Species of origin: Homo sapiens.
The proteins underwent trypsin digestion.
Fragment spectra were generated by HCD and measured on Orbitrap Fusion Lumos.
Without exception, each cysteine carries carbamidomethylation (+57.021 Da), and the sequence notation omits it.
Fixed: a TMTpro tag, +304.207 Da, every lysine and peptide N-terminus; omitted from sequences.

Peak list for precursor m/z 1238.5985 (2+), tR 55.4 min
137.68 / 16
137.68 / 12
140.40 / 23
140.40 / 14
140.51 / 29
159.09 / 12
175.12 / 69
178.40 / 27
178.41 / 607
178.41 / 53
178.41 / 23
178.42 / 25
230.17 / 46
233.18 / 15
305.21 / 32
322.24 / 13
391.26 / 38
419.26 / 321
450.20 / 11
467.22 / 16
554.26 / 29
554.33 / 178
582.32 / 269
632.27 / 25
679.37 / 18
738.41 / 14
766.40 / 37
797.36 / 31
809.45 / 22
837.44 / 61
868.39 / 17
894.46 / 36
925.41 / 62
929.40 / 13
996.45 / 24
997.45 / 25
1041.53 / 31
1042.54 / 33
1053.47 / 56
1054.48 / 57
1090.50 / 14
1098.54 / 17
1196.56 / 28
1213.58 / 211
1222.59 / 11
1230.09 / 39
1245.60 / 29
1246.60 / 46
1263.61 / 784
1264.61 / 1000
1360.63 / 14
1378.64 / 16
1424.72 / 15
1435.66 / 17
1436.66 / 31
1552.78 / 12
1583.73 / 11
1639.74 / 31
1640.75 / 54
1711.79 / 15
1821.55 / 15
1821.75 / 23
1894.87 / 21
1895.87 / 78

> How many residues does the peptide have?
It contains 21 residues.

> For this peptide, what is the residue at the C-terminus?
Arginine [R].

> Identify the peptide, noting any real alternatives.
NYPSAGFGDPLGAGAGWSYER (confidence 0.99)

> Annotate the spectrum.
1264.61 -> y12 M+1, 1263.61 -> y12, 419.26 -> b1, 582.32 -> b2, 1213.58 -> b9, 554.33 -> a2, 175.12 -> y1, 925.41 -> y8, 837.44 -> b5, 1054.48 -> y10 M+1, 1053.47 -> y10, 1640.75 -> y16 M+1, 391.26 -> a1, 766.40 -> b4, 894.46 -> b6, 1042.54 -> b7 M+1, 305.21 -> intact tag, 1639.74 -> y16, 797.36 -> y6, 1041.53 -> b7, 1245.60 -> y12-18, 554.26 -> y4, 1196.56 -> b9-17, 997.45 -> y9 M+1, 996.45 -> y9, 809.45 -> a5, 1894.87 -> y19, 679.37 -> b3, 1098.54 -> b8, 1435.66 -> y14, 868.39 -> y7, 467.22 -> y3, 1378.64 -> y13, 738.41 -> a4, 1360.63 -> y13-18, 159.09 -> immonium W, 450.20 -> y3-17